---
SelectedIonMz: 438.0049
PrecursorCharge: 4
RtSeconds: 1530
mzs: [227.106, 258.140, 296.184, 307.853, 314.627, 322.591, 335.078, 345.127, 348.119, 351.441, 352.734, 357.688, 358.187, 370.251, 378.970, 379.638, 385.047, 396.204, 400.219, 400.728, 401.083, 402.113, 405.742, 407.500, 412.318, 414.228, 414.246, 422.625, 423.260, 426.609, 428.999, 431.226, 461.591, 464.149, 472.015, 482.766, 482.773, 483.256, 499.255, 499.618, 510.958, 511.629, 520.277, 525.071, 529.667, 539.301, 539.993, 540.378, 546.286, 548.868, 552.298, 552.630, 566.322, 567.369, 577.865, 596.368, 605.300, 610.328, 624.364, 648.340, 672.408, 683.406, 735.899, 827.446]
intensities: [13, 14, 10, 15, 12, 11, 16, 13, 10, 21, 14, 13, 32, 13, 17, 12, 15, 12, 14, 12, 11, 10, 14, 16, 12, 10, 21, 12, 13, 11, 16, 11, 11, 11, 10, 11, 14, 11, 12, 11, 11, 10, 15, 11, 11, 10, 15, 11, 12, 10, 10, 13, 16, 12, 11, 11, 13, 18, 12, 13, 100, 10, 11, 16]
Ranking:
1) RRSDAQIHIPRLSIS - 0.90
Modifications: none; Elemental formula: C74H129N27O22; Mass error: +5.7 ppm; Cleavages seen: 6 of 14; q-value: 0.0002; Neutral mass: 1747.990 Da
Assigned peaks: 672.408: y6+; 258.140: b4++; 357.688: b6++; 827.446: b7+; 414.228: b7++; 482.766: b8++; 539.301: b9++; 510.958: b13+++; 296.184: b2-NH3+

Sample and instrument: Sample: Mus musculus. Sample details: material: liver; extract: endogenous peptide extract. Data were acquired on peptides that had not been treated with a protease. MS instrument: timsTOF HT.